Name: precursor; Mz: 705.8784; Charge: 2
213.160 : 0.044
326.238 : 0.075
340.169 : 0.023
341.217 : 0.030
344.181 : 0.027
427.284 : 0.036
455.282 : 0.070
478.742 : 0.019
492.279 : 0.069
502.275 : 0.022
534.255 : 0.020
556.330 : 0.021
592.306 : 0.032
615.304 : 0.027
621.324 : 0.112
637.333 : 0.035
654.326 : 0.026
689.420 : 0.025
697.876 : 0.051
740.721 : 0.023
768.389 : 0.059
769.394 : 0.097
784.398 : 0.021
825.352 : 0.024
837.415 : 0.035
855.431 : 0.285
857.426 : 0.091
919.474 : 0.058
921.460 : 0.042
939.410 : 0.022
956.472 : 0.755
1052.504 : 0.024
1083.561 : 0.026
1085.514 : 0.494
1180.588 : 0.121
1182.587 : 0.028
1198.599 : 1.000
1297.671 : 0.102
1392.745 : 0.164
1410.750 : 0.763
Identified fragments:
| m/z | ion |
|---|---|
| 213.160 | b2 |
| 326.238 | b3 |
| 344.181 | EK(hib) internal |
| 455.282 | b4 |
| 478.742 | y7++ |
| 492.279 | y3 |
| 534.255 | y8-H2O++ |
| 556.330 | b5 |
| 621.324 | y4 |
| 768.389 | y5 |
| 837.415 | y6-H2O |
| 855.431 | y6 |
| 919.474 | b8 |
| 956.472 | y7 |
| 1085.514 | y8 |
| 1180.588 | y9-H2O |
| 1198.599 | y9 |
| 1297.671 | y10 |
| 1410.750 | prec |
Peptide call: IVLETSFEK(hib)MK 0.85
Modified residues: hydroxyisobutyrylation on K9
Elemental formula: C64H107N13O20S
Monoisotopic mass: 1409.7476 Da
Precursor error: -3.8 ppm
Bond coverage: 8 of 10
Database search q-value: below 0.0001
Organism: Mus musculus
Order taken from the database: K9-K11

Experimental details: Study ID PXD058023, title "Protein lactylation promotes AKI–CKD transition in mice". Sampled organism(s): Mus musculus. Experimental condition: material: kidney. Peptides were generated by digestion with trypsin. Data were collected on timsTOF Pro. The software merged each recognised isotope cluster into one peak at charge 1.